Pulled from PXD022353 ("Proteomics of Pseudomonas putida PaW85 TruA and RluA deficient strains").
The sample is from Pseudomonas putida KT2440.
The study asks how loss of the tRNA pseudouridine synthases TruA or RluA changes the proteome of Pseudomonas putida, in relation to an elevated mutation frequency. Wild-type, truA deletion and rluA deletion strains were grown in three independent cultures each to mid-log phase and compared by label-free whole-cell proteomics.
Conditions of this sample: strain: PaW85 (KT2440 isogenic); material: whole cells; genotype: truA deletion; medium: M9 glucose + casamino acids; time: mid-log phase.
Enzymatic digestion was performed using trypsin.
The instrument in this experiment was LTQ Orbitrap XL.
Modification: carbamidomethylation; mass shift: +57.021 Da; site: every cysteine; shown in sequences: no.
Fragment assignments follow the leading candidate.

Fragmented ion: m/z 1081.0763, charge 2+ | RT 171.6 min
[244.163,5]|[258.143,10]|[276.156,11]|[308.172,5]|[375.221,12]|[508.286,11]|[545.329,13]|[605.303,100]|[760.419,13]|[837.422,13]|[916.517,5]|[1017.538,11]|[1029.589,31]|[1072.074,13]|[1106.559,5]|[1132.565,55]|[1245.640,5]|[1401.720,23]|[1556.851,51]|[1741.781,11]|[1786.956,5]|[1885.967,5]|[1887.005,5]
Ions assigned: 276.156 = y2 | 375.221 = y3 | 545.329 = y5 | 760.419 = y7 | 916.517 = y9 | 1029.589 = y10 | 1556.851 = y15 | 605.303 = b5 | 1017.538 = b9 | 1132.565 = b10 | 1245.640 = b11 | 1401.720 = b13 | 837.422 = b16++ | 1786.956 = b17 | 1885.967 = b18 | 258.143 = y2-H2O | 1072.074 = precursor-H2O++
Potential peptides:
1. GIYRN(deam)GEIIDLGVSQGLVEK (fairly high)
Modifications: deamidation on N5
Molecular formula: C95H157N25O32
Bonds covered: 9 of 19
From protein: Protein RecA (recA, Q88ME4)
Position in protein: 266-285
Neutral mass: 2160.138 Da
Residues whose order the peaks leave open: G1-N5, G6-I9, G12-V13, S14-Q15, E19-K20